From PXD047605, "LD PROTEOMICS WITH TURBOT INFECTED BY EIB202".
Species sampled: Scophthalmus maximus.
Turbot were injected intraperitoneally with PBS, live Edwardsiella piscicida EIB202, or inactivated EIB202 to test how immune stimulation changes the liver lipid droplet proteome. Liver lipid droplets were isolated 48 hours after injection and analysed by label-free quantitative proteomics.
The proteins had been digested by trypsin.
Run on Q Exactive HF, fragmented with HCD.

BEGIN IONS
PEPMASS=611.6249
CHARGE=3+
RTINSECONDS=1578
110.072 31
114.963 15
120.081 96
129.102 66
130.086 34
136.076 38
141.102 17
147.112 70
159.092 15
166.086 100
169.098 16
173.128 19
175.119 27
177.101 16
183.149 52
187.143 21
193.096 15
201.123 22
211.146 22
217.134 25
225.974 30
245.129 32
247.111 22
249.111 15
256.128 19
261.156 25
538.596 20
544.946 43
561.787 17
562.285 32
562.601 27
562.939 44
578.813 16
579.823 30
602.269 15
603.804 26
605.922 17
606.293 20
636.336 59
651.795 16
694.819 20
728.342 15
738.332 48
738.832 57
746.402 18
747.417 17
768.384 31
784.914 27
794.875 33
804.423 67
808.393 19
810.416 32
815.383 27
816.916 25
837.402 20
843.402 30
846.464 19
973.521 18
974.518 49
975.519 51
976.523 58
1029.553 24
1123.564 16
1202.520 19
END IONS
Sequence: FPLSSVVQC(+57.02)SSHQDNK, very high
Elemental formula: C77H121N23O27S
Calculated monoisotopic mass: 1831.8523 Da
Mass error: +0.3 ppm
Bond coverage: 7 of 15
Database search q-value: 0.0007
Ions assigned: imm. H = 110.07 | imm. F = 120.08 | y1-H2O = 129.10 | y1-NH3 = 130.09 | y1 = 147.11 | a2 = 217.13 | b2 = 245.13 | y2 = 261.16 | y15^3 = 562.60 | y15^3+i = 562.94 | y12^2 = 694.82 | y13^2 = 738.33 | y13^2+i = 738.83 | y14^2 = 794.88 | y15^2 = 843.40 | y10 = 1202.52